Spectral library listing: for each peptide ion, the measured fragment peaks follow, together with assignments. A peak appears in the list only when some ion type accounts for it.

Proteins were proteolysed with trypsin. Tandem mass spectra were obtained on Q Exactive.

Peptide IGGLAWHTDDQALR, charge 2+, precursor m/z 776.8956
- 143.118 (14) (a2)
- 157.133 (11) (int(LA-CO))
- 158.092 (8) (y1-NH3)
- 159.092 (27) (imm. W)
- 171.113 (25) (b2)
- 175.119 (49) (y1)
- 185.128 (10) (int(LA))
- 200.140 (13) (a3)
- 217.081 (8) (int(TD))
- 228.134 (99) (b3)
- 239.115 (8) (int(HT))
- 242.150 (8) (int(GLA))
- 271.177 (22) (y2-NH3)
- 299.171 (64) (int(GGLA))
- 313.223 (36) (a4)
- 324.145 (20) (int(WH))
- 341.220 (10) (b4)
- 359.240 (8) (y3)
- 384.261 (16) (a5)
- 395.182 (8) (int(AWH))
- 412.260 (8) (b5)
- 469.229 (22) (y8-H2O^2)
- 478.233 (30) (y8^2)
- 487.299 (77) (y4)
- 562.266 (9) (y9-H2O^2)
- 562.762 (15) (y9-NH3^2)
- 571.270 (9) (y9^2)
- 602.326 (50) (y5)
- 717.353 (29) (y6)
- 720.359 (8) (y13^2)
- 735.399 (8) (b7)
- 818.400 (91) (y7)
- 937.446 (13) (y8-H2O)
- 938.433 (12) (y8-NH3)
- 955.458 (100) (y8)
- 1141.538 (49) (y9)
- 1212.579 (21) (y10)
Probability correct: 99%

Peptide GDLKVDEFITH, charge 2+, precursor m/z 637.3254
- 120.081 (32) (imm. F)
- 156.077 (100) (y1)
- 239.114 (30) (y2-H2O)
- 257.124 (60) (y2)
- 286.140 (7) (b3)
- 344.144 (11) (int(VDE))
- 370.210 (8) (y3)
- 392.145 (16) (int(DEF))
- 396.226 (5) (b4-H2O)
- 494.758 (6) (y8^2)
- 513.306 (9) (b5)
- 517.277 (8) (y4)
- 628.317 (6) (parent-H2O^2)
- 646.319 (6) (y5)
- 757.379 (5) (b7)
- 761.346 (9) (y6)
- 860.413 (12) (y7)
Probability correct: 98%

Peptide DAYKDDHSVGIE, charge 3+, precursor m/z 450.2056
- 130.050 (87) (y1-H2O)
- 136.076 (67) (imm. Y)
- 148.061 (100) (y1)
- 159.076 (37) (a2)
- 159.112 (5) (int(SV-CO))
- 169.097 (12) (int(SV-H2O))
- 187.071 (27) (b2)
- 187.108 (21) (int(SV))
- 423.176 (46) (b7^2)
- 457.686 (28) (b8-H2O^2)
- 466.691 (45) (b8^2)
- 544.736 (15) (b10^2)
- 593.258 (7) (b5)
- 708.284 (8) (b6)
- 845.343 (8) (b7)
Probability correct: 99%